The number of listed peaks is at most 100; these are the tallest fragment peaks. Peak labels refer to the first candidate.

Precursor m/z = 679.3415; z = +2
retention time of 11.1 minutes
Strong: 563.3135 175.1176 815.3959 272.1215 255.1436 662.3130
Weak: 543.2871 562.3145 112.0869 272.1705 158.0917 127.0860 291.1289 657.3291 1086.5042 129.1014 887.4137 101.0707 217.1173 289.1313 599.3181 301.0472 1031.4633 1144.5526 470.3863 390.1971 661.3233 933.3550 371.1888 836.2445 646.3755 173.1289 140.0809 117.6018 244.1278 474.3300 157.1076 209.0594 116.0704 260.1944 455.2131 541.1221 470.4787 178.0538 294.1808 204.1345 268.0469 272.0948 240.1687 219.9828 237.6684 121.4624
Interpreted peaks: immonium Q 101.0707 | immonium R-17 112.0869 | y1-18 157.1076 | y1-17 158.0917 | y1 175.1176 | y2-17 255.1436 | y2 272.1705 | b4 543.2871 | y5 599.3181 | y7 815.3959 | b7 887.4137 | y9 1031.4633 | b9 1086.5042 | y10 1144.5526
Call: [Carbamidomethyl]-RITDSEQQAPR
Est. probability: 0.80

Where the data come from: The sample was sourced from Nitrospira moscoviensis. Sample conditions: run type: fraction series; strain: M-1; genome: NZ_CP011801.1; material: cells; medium: NOB mineral salts medium with nitrite; setting: membrane bioreactor, steady state; extract: soluble protein fraction, high pH reversed-phase fractionated; fraction: high pH fraction 1. Enzymatic digestion was performed using trypsin. The instrument in this experiment was Q Exactive.